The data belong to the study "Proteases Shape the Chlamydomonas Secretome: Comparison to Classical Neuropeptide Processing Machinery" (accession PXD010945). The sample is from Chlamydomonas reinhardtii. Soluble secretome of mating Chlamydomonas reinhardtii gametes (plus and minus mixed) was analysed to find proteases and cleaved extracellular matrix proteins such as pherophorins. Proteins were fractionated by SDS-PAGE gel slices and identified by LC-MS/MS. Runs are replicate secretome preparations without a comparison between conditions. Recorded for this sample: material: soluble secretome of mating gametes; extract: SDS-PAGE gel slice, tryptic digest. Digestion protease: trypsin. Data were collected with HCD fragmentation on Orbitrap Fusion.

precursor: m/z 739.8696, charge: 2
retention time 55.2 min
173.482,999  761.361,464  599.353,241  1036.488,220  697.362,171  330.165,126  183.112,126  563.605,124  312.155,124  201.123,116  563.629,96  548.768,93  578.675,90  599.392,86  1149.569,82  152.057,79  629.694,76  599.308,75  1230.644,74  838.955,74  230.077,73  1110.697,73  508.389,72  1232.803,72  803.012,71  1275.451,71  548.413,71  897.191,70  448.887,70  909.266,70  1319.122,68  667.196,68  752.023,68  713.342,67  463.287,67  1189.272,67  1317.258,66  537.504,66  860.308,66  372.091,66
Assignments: y7+ (761.361), y9+ (1036.488), y7-CH4SO+ (697.362), b3+ (330.165), b2-H2O+ (183.112), b3-H2O+ (312.155), b2+ (201.123), y10+ (1149.569)
Match: VTEIFQPQM[Oxidation]GGQK (0.90)
Modifications: oxidation on M9; Calculated mass: 1477.7235 Da; Precursor error: +0.8 ppm; Matched intensity: 29%; Bonds covered: 4 of 12; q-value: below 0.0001; Observed mass: 1477.725 Da; Residues the ladder does not order: V1-T2, F5-Q6, P7-K13